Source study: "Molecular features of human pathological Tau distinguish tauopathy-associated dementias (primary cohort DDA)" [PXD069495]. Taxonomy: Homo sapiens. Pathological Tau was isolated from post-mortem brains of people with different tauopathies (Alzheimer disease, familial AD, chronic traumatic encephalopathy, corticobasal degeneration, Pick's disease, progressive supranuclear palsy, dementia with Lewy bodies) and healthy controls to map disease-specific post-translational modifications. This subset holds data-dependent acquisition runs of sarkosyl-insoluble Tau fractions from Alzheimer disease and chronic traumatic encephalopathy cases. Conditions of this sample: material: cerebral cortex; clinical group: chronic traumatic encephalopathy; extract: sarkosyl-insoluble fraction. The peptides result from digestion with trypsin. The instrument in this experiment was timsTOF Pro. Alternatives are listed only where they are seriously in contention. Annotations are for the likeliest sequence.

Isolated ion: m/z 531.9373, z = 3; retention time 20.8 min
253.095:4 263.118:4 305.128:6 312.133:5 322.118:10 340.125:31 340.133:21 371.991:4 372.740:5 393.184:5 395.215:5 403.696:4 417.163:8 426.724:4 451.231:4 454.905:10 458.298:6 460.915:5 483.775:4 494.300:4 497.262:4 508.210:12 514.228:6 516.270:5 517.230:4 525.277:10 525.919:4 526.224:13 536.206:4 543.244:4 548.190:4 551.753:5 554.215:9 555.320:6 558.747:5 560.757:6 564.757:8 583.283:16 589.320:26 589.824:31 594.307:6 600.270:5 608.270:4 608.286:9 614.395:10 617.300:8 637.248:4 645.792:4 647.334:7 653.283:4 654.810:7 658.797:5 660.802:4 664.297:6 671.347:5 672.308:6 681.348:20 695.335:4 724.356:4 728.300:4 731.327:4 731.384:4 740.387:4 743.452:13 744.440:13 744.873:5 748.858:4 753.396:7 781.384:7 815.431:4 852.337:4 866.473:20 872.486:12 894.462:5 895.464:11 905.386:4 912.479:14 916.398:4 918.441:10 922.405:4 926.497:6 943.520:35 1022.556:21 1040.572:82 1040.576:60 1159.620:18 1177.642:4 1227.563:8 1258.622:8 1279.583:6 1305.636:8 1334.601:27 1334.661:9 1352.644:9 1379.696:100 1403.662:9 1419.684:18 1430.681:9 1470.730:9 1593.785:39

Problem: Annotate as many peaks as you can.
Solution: 322.118 [internal-SDH-H2O], 340.125 [internal-SDH], 417.163 [b4], 458.298 [y4], 526.224 [a5], 536.206 [b5-H2O], 554.215 [b5], 583.283 [internal-PAEER], 589.320 [y10²⁺], 589.824 [y10²⁺ isotope], 608.270 [b11-H2O²⁺], 614.395 [y5], 658.797 [b12-H2O²⁺], 681.348 [y12-H2O²⁺], 724.356 [b13²⁺], 731.384 [y13-NH3²⁺], 743.452 [y6], 872.486 [y7], 926.497 [y8-NH3], 943.520 [y8], 1022.556 [y9-H2O], 1040.572 [y9], 1159.620 [y10-H2O], 1177.642 [y10], 1334.601 [b12], 1379.696 [y12], 1430.681 [b13-NH3], 1593.785 [prec]

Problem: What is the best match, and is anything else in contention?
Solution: DVSDHPAEERPTLK (99%)

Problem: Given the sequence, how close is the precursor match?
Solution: Error in ppm: +6.7 (calculated m/z 531.9338).

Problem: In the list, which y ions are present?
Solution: y4, y5, y6, y7, y8, y9, y10 and y12.

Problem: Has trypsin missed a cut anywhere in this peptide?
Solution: Zero missed sites.

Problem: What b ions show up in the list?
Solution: b4, b5, b12 and b13.